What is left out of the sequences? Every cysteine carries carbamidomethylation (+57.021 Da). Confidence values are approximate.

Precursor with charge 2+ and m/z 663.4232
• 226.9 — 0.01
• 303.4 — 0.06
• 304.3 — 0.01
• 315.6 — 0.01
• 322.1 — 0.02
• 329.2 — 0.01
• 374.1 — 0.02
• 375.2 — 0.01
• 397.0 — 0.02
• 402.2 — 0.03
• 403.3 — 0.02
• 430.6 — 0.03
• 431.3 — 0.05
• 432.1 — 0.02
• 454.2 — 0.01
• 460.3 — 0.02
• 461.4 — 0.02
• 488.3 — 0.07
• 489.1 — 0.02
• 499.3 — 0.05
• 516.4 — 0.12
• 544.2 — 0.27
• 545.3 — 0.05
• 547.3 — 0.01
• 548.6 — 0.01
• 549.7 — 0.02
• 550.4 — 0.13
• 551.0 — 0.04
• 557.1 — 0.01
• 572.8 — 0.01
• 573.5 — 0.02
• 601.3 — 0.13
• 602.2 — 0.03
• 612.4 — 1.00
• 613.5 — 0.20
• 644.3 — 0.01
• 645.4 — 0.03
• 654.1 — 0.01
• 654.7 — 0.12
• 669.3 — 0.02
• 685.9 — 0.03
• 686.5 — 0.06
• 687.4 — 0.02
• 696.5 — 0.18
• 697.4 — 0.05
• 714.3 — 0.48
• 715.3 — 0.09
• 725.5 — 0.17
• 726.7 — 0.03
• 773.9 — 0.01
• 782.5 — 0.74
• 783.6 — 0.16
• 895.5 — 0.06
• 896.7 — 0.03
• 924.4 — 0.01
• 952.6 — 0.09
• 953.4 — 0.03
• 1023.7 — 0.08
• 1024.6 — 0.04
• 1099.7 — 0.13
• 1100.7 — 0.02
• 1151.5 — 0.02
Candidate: LIFGLGIPLVGAR
Certainty: secure
Modifications: none; Monoisotopic mass: 1324.8231 Da; Error: +6.6 ppm; Share of listed intensity explained: 87%; Backbone bonds with an ion: 8 of 12; From protein: DNA ligase (ligA, A0A1F2PFC6); Protein's organism: Acetobacterium wieringae; Order not shown by the fragments: P8-L9, G11-R13
Matched peaks: 303.4 is y3, 402.2 is y4, 612.4 is y6, 725.5 is y7, 782.5 is y8, 895.5 is y9, 952.6 is y10, 1099.7 is y11, 550.4 is y11^2, 431.3 is b4, 544.2 is b5, 601.3 is b6, 714.3 is b7, 1023.7 is b10, 696.5 is b7-H2O, 516.4 is a5, 686.5 is a7, 654.7 is prec-H2O^2, 545.3 is b5+i, 602.2 is b6+i, 613.5 is y6+i, 697.4 is b7-H2O+i, 715.3 is b7+i, 726.7 is y7+i, 783.6 is y8+i, 953.4 is y10+i, 1024.6 is b10+i, 1100.7 is y11+i

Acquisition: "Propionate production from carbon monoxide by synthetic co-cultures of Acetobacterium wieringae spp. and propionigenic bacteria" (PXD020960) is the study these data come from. The study covers Acetobacterium wieringae and Anaerotignum neopropionicum DSM 3847. The sample: strain: Acetobacterium wieringae strain JM + Anaerotignum neopropionicum DSM 3847; material: cell pellet; treatment: carbon monoxide with 20 mM acetate; medium: basal medium with 1 mM formate, 0.1 g/L yeast extract, 20 mM acetate, CO/N2/CO2 (50:30:20) headspace; time: day 4; extract: SDS lysate, in-gel trypsin digest; fraction: gel slice 1. Digest: trypsin. The instrument was LTQ Orbitrap, and the fragmentation method was CID. The fragment scans are low resolution (about ±0.5 m/z).